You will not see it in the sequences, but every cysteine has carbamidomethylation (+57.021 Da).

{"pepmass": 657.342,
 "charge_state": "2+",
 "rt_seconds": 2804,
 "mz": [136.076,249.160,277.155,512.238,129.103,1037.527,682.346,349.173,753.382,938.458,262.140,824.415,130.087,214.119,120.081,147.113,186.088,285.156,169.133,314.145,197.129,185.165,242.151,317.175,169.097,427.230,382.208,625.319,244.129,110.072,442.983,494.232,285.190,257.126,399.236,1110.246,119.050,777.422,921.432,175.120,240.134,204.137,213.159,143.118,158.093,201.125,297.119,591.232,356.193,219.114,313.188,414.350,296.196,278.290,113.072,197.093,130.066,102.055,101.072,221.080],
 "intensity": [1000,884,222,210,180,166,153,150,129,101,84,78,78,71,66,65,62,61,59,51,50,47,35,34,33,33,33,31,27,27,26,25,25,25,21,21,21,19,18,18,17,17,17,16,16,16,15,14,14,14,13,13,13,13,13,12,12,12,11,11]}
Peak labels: 129.10 y1-18 | 130.09 y1-17 | 136.08 imm(Y) | 147.11 y1 | 158.09 int NA-28 | 185.17 int IV-28 | 186.09 int NA | 213.16 int IV | 214.12 int VN | 242.15 int AGL | 244.13 y2-18 | 249.16 a2 | 257.13 int NAA | 262.14 y2 | 277.16 b2 | 285.16 int VNA | 313.19 int AAGL | 314.15 int NAAG | 349.17 y3 | 356.19 int VNAA | 512.24 y4 | 625.32 y5 | 682.35 y6 | 753.38 y7 | 824.42 y8 | 921.43 y9-17 | 938.46 y9 | 1037.53 y10
Best candidate: YIVNAAGLYSDK (confidence 0.99)
Monoisotopic mass: 1312.6663 Da
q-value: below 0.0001
Source protein: FAD dependent oxidoreductase (FUT82_04420, A0A0B7GTD3)
Location: 195-206
Measured neutral mass: 1312.669 Da
Order taken from the database: Y1-I2

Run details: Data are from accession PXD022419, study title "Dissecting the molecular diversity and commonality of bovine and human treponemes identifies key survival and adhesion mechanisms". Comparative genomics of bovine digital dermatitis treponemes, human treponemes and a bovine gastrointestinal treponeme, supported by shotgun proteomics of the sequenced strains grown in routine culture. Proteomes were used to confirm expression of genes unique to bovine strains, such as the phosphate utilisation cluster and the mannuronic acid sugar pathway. Proteins were subjected to digestion with trypsin. Data were collected on Q Exactive.